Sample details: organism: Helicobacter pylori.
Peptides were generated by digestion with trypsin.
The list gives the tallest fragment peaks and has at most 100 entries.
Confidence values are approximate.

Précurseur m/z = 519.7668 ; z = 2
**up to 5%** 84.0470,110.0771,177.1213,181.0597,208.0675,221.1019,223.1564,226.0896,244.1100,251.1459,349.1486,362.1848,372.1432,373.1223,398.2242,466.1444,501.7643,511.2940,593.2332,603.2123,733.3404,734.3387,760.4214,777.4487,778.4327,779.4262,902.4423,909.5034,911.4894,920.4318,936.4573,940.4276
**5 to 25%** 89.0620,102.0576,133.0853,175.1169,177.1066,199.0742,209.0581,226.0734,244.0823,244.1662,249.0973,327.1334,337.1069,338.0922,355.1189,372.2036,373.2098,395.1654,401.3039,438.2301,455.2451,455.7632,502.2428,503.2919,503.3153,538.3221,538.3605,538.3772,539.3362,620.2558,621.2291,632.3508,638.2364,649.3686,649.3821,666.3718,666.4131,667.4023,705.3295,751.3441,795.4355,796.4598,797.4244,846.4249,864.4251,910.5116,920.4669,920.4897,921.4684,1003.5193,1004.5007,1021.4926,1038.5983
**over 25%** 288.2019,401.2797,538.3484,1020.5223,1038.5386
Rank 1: ENEQHILR [0.99]
Calculated monoisotopic mass: 1037.5254 Da
Error: -6.1 ppm
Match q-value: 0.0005
Source protein: Ribosome maturation factor RimP (rimP, A0A1Q9JBI3)
Location: 28-35
Peak annotations: 175.1169 y1 | 288.2019 y2 | 355.1189 b3-H2O | 395.1654 EQH internal | 398.2242 y6++ | 401.2797 y3 | 455.2451 y7++ | 538.3484 y4 | 621.2291 b5-NH3 | 649.3821 y5-NH3 | 666.4131 y5 | 733.3404 b6-H2O | 751.3441 b6 | 777.4487 y6-H2O | 778.4327 y6-NH3 | 795.4355 y6 | 846.4249 b7-H2O | 864.4251 b7 | 909.5034 y7